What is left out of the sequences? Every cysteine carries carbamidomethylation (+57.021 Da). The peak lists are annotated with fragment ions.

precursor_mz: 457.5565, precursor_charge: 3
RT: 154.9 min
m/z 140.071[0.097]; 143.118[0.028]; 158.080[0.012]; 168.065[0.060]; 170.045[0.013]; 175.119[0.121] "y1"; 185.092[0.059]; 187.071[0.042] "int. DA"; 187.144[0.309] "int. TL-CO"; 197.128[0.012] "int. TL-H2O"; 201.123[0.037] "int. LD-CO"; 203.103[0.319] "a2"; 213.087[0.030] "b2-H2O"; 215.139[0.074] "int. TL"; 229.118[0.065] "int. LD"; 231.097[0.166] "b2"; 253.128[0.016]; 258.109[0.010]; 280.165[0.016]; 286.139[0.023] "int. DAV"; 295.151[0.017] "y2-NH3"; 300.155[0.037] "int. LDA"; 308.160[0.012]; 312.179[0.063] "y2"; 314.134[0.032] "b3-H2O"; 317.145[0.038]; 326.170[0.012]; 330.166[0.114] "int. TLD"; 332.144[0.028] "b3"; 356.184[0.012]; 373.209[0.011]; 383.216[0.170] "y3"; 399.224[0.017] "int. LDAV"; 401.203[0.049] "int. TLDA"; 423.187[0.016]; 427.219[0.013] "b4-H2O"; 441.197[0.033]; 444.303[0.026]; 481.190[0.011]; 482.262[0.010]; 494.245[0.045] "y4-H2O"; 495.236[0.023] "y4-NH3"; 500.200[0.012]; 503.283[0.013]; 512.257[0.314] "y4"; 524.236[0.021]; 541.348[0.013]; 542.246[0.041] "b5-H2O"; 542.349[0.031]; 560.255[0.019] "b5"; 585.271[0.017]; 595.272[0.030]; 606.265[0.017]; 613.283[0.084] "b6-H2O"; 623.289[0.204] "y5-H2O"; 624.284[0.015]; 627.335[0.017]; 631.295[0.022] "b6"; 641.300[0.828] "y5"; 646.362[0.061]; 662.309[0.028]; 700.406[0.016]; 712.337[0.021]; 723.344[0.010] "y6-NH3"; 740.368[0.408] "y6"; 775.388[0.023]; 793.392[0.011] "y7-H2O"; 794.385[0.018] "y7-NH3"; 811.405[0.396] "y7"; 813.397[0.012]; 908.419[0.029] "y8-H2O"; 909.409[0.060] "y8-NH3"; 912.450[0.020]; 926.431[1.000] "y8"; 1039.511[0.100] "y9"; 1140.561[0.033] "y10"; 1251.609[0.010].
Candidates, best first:
1) TETLDAVEEAHR (prob. 0.99)
Calculated mass: 1369.6474 Da | Matched intensity: 86% | Bond coverage: 10 of 11 | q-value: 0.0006 | Organism: Schaalia odontolytica

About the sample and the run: Sample source (organism): Schaalia odontolytica. Sample conditions: material: cell wall; medium: brain heart infusion (BHI) broth; time: 24 h growth; extract: mutanolysin-released cell wall proteins. The digestion used trypsin. Spectrometer: Orbitrap Fusion.